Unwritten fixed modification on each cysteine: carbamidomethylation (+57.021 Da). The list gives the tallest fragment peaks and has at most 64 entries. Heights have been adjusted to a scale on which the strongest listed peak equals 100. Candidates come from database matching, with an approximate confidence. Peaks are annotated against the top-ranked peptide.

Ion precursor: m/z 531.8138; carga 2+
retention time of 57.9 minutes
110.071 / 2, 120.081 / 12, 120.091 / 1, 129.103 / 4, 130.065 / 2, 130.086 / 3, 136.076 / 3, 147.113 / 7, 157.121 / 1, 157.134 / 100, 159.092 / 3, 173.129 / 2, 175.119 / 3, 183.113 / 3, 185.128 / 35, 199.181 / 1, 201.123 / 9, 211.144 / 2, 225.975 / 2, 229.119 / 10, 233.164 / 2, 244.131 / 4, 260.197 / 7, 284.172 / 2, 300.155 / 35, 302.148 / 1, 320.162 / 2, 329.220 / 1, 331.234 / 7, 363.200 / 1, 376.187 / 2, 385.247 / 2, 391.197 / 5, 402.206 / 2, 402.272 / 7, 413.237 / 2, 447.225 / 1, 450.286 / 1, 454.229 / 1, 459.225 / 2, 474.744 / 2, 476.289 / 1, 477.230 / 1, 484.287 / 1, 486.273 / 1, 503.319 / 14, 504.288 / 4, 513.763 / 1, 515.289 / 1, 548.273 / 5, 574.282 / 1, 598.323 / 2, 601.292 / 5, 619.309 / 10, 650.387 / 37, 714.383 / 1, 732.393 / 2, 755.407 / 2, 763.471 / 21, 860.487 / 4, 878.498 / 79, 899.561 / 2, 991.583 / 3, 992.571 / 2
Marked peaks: 120.081 F immonium | 129.103 y1-H2O | 130.086 y1-NH3 | 147.113 y1 | 157.134 a2 | 185.128 b2 | 201.123 internal LD-CO | 229.119 internal LD | 244.131 internal TAA | 260.197 y2 | 300.155 b3 | 302.148 internal FTA-H2O | 320.162 internal FTA | 331.234 y3 | 376.187 internal DLF | 385.247 y4-NH3 | 391.197 internal FTAA | 402.272 y4 | 413.237 b4 | 503.319 y5 | 650.387 y6 | 714.383 b7-H2O | 732.393 b7 | 763.471 y7 | 860.487 y8-H2O | 878.498 y8 | 991.583 y9
Leading candidate: ALDLFTAAIK
Confidence in the match: 99%
Formula: C50H83N11O14
Monoisotopic mass: 1061.6121 Da
Mass error: +0.9 ppm
Backbone bonds with an ion: 9 of 9
Precursor neutral mass: 1061.613 Da
Order not fixed by the main ion series: none

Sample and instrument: Origin (species): Scophthalmus maximus. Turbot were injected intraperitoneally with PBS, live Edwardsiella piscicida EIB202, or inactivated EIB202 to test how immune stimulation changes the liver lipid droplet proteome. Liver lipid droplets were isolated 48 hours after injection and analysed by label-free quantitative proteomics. Sample details: material: liver lipid droplets; time: 48 hours post-injection; treatment: PBS injection (control). Digestion enzyme: trypsin. Instrument and fragmentation method: Q Exactive HF, HCD.